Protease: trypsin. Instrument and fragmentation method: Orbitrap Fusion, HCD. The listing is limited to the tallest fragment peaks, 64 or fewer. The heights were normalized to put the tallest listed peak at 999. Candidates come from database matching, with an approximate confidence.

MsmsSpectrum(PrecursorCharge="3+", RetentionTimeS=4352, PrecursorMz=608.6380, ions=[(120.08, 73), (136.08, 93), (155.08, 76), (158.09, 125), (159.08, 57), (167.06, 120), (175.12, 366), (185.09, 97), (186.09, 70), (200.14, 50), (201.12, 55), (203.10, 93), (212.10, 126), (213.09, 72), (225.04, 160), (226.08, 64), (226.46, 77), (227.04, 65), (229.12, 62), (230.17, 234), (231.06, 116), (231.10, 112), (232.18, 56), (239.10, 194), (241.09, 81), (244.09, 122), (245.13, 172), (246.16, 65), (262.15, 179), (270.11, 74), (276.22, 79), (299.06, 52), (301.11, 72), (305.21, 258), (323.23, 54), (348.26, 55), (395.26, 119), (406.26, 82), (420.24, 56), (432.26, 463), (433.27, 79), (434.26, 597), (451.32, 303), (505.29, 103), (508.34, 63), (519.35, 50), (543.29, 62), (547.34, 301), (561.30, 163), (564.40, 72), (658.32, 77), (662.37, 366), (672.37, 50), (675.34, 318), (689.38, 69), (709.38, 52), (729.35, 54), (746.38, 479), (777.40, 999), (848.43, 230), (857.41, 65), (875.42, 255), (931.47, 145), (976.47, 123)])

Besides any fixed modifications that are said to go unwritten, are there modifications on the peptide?
Yes. Modification entry: a TMTpro tag on the N-terminus.

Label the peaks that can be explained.
y1 175.12 | y2 262.15 | y4 432.26 | y5 561.30 | y6 675.34 | y7 746.38 | y8 875.42 | y9 976.47 | b1 434.26 | b2 547.34 | b3 662.37 | b4 777.40 | b5 848.43 | y1-NH3 158.09 | y2-NH3 245.13 | y5-H2O 543.29 | y6-NH3 658.32 | y7-NH3 729.35 | y8-H2O 857.41 | b6-H2O 931.47 | a1 406.26 | a2 519.35 | internal AN 186.09 | internal LS 201.12 | internal TE-CO 203.10 | internal TE-H2O 213.09 | internal NE-H2O 226.08 | internal LD 229.12 | internal DD 231.06 | internal TE 231.10 | internal NE 244.09 | internal NEG 301.11 | whole tag 305.21

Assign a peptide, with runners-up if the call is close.
(tmtpro)-ELDDATEANEGLSR
P(correct): 0.99

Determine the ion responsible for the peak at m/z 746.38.
The annotation at m/z 746.38 is y7, which stands for the last 7 residues (ANEGLSR), charge 1+.

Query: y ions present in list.
y1, y2, y4, y5, y6, y7, y8 and y9.

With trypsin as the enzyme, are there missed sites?
No, none.